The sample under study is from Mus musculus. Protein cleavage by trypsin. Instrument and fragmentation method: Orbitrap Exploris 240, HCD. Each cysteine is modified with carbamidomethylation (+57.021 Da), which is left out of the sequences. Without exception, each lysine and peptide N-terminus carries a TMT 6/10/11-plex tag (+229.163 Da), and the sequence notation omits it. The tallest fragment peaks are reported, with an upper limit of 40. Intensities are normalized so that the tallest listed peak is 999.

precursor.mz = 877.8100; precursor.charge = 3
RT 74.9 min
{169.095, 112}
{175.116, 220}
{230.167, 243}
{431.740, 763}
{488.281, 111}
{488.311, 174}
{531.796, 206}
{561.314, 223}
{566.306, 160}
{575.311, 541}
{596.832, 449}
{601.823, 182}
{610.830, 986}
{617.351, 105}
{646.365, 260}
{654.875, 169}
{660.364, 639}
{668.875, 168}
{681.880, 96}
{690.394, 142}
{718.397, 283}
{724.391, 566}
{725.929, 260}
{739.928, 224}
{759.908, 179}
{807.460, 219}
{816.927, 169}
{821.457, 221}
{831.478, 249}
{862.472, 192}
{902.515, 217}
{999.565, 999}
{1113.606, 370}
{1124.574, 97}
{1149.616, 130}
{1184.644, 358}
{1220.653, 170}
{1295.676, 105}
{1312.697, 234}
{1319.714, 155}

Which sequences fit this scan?
CKDISSAVQANPALTELSLR, 0.99

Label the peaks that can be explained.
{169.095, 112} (internal PA)
{175.116, 220} (y1)
{230.167, 243} (cleaved tag)
{431.740, 763} (b3^2)
{488.281, 111} (b4^2)
{488.311, 174} (y4)
{531.796, 206} (b5^2)
{561.314, 223} (unassigned)
{566.306, 160} (b6-18^2)
{575.311, 541} (b6^2)
{596.832, 449} (unassigned)
{601.823, 182} (b7-18^2)
{610.830, 986} (b7^2)
{617.351, 105} (y5)
{646.365, 260} (unassigned)
{654.875, 169} (unassigned)
{660.364, 639} (b8^2)
{668.875, 168} (unassigned)
{681.880, 96} (unassigned)
{690.394, 142} (unassigned)
{718.397, 283} (y6)
{724.391, 566} (b9^2)
{725.929, 260} (unassigned)
{739.928, 224} (unassigned)
{759.908, 179} (b10^2)
{807.460, 219} (unassigned)
{816.927, 169} (b11^2)
{821.457, 221} (unassigned)
{831.478, 249} (y7)
{862.472, 192} (b3)
{902.515, 217} (y8)
{999.565, 999} (y9)
{1113.606, 370} (y10)
{1124.574, 97} (unassigned)
{1149.616, 130} (b6)
{1184.644, 358} (y11)
{1220.653, 170} (b7)
{1295.676, 105} (y12-17)
{1312.697, 234} (y12)
{1319.714, 155} (b8)

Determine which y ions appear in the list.
y1, y4, y5, y6, y7, y8, y9, y10, y11 and y12.

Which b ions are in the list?
b3, b4, b5, b6, b7, b8, b9, b10 and b11.